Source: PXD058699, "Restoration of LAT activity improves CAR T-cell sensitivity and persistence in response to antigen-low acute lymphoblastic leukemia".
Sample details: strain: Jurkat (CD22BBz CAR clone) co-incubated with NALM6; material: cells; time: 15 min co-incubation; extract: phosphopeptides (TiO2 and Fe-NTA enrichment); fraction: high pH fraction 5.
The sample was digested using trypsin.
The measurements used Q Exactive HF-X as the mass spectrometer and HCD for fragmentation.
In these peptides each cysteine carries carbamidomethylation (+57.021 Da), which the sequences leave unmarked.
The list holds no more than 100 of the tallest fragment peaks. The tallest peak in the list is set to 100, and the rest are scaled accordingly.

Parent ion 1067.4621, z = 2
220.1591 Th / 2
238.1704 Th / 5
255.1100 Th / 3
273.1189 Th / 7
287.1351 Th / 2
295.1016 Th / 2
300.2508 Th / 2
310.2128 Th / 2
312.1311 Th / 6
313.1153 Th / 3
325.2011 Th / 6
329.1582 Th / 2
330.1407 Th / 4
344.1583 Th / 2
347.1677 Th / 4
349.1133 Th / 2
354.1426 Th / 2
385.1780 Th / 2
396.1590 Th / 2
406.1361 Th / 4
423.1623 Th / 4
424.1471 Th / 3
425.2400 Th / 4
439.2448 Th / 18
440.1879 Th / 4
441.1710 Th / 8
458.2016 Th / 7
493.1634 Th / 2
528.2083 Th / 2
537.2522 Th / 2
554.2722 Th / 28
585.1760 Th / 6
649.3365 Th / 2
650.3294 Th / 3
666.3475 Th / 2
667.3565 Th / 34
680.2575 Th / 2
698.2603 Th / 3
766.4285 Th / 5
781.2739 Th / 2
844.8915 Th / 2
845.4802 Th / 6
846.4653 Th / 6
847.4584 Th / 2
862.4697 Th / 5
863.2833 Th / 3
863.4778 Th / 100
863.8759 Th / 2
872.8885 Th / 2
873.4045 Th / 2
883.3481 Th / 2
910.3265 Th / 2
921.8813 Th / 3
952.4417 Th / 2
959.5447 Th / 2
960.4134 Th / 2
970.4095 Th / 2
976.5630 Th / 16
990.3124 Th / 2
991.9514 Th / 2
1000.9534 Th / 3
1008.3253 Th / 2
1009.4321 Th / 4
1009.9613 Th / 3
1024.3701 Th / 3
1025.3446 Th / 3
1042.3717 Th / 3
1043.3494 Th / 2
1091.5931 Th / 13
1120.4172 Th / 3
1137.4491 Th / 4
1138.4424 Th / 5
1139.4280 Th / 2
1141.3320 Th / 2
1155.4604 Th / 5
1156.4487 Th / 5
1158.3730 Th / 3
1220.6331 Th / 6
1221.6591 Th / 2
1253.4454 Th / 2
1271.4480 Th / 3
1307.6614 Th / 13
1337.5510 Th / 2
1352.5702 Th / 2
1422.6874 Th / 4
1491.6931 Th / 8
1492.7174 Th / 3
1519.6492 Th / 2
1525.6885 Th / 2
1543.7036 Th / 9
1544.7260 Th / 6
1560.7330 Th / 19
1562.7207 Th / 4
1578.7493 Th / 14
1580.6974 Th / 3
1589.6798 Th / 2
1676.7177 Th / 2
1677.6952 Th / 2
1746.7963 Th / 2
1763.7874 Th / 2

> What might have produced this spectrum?
NGTGQSS(+79.97)DSEDLPVLDNSSK(+4.03)
Confidence: 0.98

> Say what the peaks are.
238.17 is y2, 325.20 is y3, 439.24 is y4, 554.27 is y5, 667.36 is y6, 766.43 is y7, 863.48 is y8, 976.56 is y9, 1091.59 is y10, 1220.63 is y11, 1307.66 is y12, 1422.69 is y13, 1589.68 is y14, 1676.72 is y15, 273.12 is b3, 330.14 is b4, 458.20 is b5, 1158.37 is b11, 1271.45 is b12, 220.16 is y2-H2O, 537.25 is y5-NH3, 649.34 is y6-H2O, 650.33 is y6-NH3, 845.48 is y8-H2O, 959.54 is y9-NH3, 1491.69 is y14-H3PO4, 1578.75 is y15-H3PO4, 255.11 is b3-H2O, 312.13 is b4-H2O, 313.12 is b4-NH3, 440.19 is b5-H2O, 441.17 is b5-NH3, 528.21 is b6-NH3, 1141.33 is b11-NH3, 1253.45 is b12-H2O, 287.14 is internal TGQ, 310.21 is internal LPV, 344.16 is internal GTGQ, 425.24 is internal DLPV

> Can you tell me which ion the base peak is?
Ion y8 is the peak at m/z 863.4778: the last 8 residues (PVLDNSSK), charge 1+.

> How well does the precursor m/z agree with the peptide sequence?
+2.2 ppm, based on a calculated m/z of 1067.4597.